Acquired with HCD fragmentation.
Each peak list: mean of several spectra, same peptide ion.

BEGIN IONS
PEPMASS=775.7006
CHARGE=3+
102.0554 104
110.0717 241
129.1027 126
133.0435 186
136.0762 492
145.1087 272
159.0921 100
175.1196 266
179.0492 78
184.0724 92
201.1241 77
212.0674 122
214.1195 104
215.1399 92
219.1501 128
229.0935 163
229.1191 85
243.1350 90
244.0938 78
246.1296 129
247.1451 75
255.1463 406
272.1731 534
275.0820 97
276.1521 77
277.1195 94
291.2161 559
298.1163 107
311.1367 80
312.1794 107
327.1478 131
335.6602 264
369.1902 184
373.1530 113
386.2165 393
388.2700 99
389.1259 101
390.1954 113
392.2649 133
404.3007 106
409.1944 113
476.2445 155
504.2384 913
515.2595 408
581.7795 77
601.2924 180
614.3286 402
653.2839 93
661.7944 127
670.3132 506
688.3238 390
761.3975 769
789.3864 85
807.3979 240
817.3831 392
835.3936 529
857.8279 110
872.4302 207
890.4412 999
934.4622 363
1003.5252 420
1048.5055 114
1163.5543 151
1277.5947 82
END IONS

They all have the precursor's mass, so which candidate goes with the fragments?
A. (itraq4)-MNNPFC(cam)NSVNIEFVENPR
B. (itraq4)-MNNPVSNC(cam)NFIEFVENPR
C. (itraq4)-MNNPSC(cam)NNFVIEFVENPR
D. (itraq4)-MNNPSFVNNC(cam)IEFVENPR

(itraq4)-MNNPSFVNNC(cam)IEFVENPR (D). The b and y ion matches total 13 for A, 12 for B, 13 for C and 18 for D.

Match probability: 99%
Fragment annotation:
Imm-E	102.0554
Imm-C(cam)	133.0435
cleaved tag	145.1087
y1	175.1196
VE-CO internal	201.1241
VN internal	214.1195
IE-CO internal	215.1399
FV-CO internal	219.1501
NN internal	229.0935
VE internal	229.1191
IE internal	243.1350
EN internal	244.0938
FV internal	247.1451
y2-NH3	255.1463
y2	272.1731
NC(cam) internal	275.0820
b1	276.1521
EF internal	277.1195
y3-NH3	369.1902
y3	386.2165
NNC(cam) internal	389.1259
b2	390.1954
a3	476.2445
b3	504.2384
y4	515.2595
b4	601.2924
y5	614.3286
b5-H2O	670.3132
b5	688.3238
y6	761.3975
a6	807.3979
b6-H2O	817.3831
b6	835.3936
y7-H2O	872.4302
y7	890.4412
b7	934.4622
y8	1003.5252
b8	1048.5055
y9	1163.5543
y10	1277.5947